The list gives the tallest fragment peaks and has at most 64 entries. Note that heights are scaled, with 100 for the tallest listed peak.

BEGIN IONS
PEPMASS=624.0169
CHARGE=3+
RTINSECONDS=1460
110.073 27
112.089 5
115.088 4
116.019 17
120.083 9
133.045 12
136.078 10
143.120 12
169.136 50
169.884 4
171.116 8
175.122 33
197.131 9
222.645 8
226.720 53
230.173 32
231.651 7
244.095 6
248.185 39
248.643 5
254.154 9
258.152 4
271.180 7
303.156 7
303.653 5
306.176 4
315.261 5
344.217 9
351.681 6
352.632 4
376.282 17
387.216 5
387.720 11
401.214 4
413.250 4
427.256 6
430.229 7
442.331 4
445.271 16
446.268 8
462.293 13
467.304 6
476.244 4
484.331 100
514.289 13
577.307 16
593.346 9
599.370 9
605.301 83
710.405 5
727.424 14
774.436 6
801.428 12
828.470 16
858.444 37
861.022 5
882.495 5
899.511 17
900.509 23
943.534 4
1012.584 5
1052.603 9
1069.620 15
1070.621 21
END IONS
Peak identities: R-17 immonium (112.089) | C(cam) immonium (133.045) | GI-28 internal (143.120) | PV-28 internal (169.136) | GI internal (171.116) | y1 (175.122) | PV internal (197.131) | tag ion (230.173) | QD internal (244.095) | PVG internal (254.154) | y2-17 (271.180) | b1 (344.217) | b2-18 (427.256) | b2 (445.271) | b2 iso1 (446.268) | y4-17 (467.304) | y4 (484.331) | a3 (577.307) | y5 (599.370) | b3 (605.301) | y6-17 (710.405) | y6 (727.424) | b5 (801.428) | y7 (828.470) | b6 (858.444) | y8-17 (882.495) | y8 (899.511) | y9 (1012.584) | y10-17 (1052.603) | y10 (1069.620) | y10 iso1 (1070.621)
Call: [TMT6plex]-NTC[Carbamidomethyl]PVGIATQDPVLR
Reliability: 0.99
Alternatives: none
Chemical formula: C77[13C]4H137N22[15N]O25S
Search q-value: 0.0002
Precursor neutral mass: 1869.029 Da
Order not shown by the fragments: P4-V5, P12-L14

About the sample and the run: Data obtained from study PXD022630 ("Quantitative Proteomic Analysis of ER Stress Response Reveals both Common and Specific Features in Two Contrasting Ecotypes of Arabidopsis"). The sample was taken from Arabidopsis thaliana. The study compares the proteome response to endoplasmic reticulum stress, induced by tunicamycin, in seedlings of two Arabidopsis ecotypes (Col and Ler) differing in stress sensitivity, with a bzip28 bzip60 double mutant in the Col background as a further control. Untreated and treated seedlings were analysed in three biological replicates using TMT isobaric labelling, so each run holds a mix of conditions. Cleaved with trypsin. Instrument: Q Exactive, HCD.